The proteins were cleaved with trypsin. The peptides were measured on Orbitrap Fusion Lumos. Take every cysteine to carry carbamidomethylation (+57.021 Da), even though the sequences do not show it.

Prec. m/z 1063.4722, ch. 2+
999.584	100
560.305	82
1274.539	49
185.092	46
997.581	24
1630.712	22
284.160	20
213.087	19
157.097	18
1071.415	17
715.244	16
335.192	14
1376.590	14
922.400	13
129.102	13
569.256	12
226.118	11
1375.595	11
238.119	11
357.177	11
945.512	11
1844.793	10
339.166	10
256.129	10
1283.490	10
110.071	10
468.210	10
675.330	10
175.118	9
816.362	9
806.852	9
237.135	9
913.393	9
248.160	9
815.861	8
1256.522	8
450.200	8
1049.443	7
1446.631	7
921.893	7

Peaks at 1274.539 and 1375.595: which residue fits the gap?
The spacing comes out at 101.056. That corresponds to threonine (T), residue mass 101.048.

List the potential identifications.
* SPVPDPSATPEDEEDPQSTK - firm

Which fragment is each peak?
y1-H2O 129.102
a2 157.097
b2 185.092
int PD 213.087
int PQ 226.118
int PSA-H2O 238.119
y2 248.160
int PSA 256.129
b3 284.160
y3 335.192
int PSAT 357.177
int PDPSA 468.210
y5 560.305
int PDPSAT 569.256
y6 675.330
int PEDEED 715.244
y15-H2O^2+ 806.852
y15^2+ 815.861
y15^2+ 13C 816.362
y17-NH3^2+ 913.393
y17^2+ 921.893
y17^2+ 13C 922.400
y11-H2O 1256.522
y11 1274.539
y12 1375.595
y12 13C 1376.590
y13 1446.631
y15 1630.712

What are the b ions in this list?
b2 and b3.

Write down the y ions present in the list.
y2, y3, y5, y6, y11, y12, y13, y15 and y17.

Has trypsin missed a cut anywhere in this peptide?
None were missed.